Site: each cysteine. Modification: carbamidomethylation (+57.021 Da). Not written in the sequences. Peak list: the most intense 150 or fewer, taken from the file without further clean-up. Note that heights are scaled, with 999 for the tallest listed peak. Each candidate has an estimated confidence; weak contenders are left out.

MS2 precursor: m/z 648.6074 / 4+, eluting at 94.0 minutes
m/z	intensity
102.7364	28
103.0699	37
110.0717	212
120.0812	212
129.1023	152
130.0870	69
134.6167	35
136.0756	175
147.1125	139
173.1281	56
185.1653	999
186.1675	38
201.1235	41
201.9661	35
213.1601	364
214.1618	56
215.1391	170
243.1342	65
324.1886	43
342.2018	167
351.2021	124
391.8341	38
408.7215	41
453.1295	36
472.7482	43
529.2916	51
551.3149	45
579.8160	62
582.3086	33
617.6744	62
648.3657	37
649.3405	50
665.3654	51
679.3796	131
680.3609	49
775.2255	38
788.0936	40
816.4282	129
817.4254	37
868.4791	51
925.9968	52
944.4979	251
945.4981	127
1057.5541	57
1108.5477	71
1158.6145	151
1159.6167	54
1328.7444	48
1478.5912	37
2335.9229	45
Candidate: LVEIVGMHDLGVGITLGAHQSIGFK
Conf.: 90%
Next best: none close
PTMs: none
Intensity explained: 79%
Precursor neutral mass: 2590.400 Da
Interpreted peaks:
110.0717,Imm-H
120.0812,Imm-F
129.1023,y(1)-H2O
130.0870,y(1)-NH3
147.1125,y(1)
173.1281,internal SI-CO
185.1653,a(2)
186.1675,a(2)+i
201.1235,internal SI
213.1601,b(2)
214.1618,b(2)+i
215.1391,internal IT
243.1342,internal EI
324.1886,b(3)-H2O
342.2018,b(3)
351.2021,y(3)
408.7215,y(7)²⁺
472.7482,y(9)²⁺
529.2916,y(10)²⁺
551.3149,y(5)
579.8160,y(11)²⁺
679.3796,y(6)
816.4282,y(7)
817.4254,y(7)+i
944.4979,y(9)
945.4981,y(9)+i
1158.6145,y(11)
1159.6167,y(11)+i
1328.7444,y(13)

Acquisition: The material is from Homo sapiens. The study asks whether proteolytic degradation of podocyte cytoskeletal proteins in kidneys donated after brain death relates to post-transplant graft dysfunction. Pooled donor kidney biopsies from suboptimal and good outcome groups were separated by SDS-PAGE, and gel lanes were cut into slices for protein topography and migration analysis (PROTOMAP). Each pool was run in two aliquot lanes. The sample: run type: fraction series; material: kidney cortex biopsy, pooled; fraction: gel slice 11. The peptides result from digestion with trypsin. Instrument used: Q Exactive HF.